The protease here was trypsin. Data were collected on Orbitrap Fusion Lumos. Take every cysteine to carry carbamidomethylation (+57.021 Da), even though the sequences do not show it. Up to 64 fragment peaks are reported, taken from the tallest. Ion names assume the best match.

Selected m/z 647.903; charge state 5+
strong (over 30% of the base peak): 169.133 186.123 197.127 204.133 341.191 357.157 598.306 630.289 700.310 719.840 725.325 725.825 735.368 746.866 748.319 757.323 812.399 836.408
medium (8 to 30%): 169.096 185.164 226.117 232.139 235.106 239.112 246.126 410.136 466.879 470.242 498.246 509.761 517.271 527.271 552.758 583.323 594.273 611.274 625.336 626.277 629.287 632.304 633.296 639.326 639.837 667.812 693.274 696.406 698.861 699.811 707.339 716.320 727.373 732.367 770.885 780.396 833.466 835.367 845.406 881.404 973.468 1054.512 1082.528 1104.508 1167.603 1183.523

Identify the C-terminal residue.
Lysine (K).

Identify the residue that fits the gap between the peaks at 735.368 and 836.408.
Gap of 101.040 observed, consistent with residue mass 101.048 for threonine (T).

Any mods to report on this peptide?
Yes. Modification(s): oxidation on M12 and oxidation on M19.

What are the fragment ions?
757.323  y12^2
186.123  b2
341.191  y3
204.133  y2
725.825  y12-CH4SO^2 isotope
812.399  b15^2
836.408  y7
725.325  y12-CH4SO^2
357.157  PVC internal
700.310  y11^2 isotope
735.368  y6
598.306  y5
748.319  y12-H2O^2
699.811  y11^2
973.468  y8
626.277  y10^2
594.273  y10-CH4SO^2
470.242  PVCI internal
527.271  y4
835.367  y14^2
583.323  PVCIL internal
696.406  PVCILL internal
410.136  DFM(ox) internal
1104.508  y9
169.096  b2-NH3
466.879  y11^3
667.812  y11-CH4SO^2
552.758  y9^2

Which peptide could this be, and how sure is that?
GKPVCILLHTEM(ox)GNGVDFM(ox)MHTHAWHGK, probability 0.95

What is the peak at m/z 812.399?
That's b15^2 at m/z 812.399, in other words the first 15 residues (GKPVCILLHTEMGNG), charge 2+.